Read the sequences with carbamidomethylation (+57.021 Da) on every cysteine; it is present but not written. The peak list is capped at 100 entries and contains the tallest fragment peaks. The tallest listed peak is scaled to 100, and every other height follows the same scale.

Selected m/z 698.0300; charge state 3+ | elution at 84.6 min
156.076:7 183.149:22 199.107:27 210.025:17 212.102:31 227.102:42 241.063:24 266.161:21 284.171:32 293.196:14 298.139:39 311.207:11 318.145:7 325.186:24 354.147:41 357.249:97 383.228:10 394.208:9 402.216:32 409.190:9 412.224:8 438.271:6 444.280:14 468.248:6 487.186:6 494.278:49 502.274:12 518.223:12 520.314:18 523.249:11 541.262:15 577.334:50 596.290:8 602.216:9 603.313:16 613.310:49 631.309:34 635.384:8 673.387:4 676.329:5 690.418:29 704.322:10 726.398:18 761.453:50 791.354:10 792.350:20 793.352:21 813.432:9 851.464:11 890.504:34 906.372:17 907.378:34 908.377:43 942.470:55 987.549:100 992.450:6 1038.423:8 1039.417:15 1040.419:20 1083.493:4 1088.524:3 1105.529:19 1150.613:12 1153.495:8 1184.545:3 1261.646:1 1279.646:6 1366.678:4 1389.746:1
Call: KCIPNLSEYPEAIGYPIK (confidence 99%)
PTMs: only the fixed ones
Monoisotopic mass: 2091.0711 Da
Precursor mass error: -1.4 ppm
Order taken from the database: K1-I3, P4-N5, P16-K18
Assignments:
199.107 → int. PE-CO
212.102 → int. PN
227.102 → int. PE
298.139 → int. PEA
318.145 → int. GYP
325.186 → int. IPN
357.249 → y3
402.216 → b3
438.271 → int. IPNL
494.278 → y9++
520.314 → y4
541.262 → int. PNLSE
577.334 → y5
596.290 → b5-NH3
613.310 → b5
631.309 → int. PEAIGY
673.387 → y6-NH3
690.418 → y6
704.322 → int. PNLSEY
726.398 → b6
761.453 → y7
813.432 → b7
890.504 → y8
942.470 → b8
987.549 → y9
1105.529 → b9
1150.613 → y10
1261.646 → y11-H2O
1279.646 → y11
1366.678 → y12

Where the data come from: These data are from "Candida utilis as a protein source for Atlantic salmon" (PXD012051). Organism of origin: Salmo salar. Sample details: material: blood plasma. Digestion of the proteins employed trypsin. Spectra were acquired on Q Exactive.